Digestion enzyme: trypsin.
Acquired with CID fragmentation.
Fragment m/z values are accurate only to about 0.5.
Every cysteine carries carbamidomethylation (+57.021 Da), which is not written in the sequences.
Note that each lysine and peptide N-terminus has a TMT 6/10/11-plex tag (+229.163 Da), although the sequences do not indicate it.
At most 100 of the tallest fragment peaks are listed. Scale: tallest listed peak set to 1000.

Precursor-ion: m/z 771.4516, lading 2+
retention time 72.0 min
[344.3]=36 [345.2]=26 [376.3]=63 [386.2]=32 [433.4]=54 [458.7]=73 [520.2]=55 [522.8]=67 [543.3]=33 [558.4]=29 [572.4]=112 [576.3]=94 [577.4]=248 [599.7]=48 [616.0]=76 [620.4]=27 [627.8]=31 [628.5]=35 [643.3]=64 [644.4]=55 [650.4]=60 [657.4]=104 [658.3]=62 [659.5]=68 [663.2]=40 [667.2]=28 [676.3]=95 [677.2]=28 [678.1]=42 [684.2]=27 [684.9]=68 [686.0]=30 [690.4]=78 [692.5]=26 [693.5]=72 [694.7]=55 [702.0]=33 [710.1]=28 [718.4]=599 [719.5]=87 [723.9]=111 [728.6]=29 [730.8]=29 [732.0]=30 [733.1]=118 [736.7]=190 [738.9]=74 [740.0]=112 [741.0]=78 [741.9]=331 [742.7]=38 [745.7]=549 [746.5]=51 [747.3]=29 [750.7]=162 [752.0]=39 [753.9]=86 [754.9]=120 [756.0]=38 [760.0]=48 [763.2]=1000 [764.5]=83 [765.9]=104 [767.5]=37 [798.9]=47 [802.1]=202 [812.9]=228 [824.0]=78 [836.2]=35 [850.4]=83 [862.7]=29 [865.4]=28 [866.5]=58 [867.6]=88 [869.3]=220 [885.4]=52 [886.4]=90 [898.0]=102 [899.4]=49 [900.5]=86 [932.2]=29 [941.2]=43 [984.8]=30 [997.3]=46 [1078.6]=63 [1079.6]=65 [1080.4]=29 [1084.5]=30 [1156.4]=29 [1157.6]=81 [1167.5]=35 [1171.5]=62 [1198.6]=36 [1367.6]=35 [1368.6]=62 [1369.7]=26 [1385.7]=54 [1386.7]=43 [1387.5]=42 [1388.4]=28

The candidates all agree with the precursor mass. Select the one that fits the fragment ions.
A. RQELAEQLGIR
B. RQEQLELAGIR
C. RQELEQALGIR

It is C, RQELEQALGIR. Matching the b and y ions to the spectrum gives 13 for A, 10 for B and 15 for C.

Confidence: strong, 90%
What each peak is:
  386.2 b1
  643.3 b3
  657.4 y6
  867.6 b5-H2O
  885.4 b5
  1084.5 b7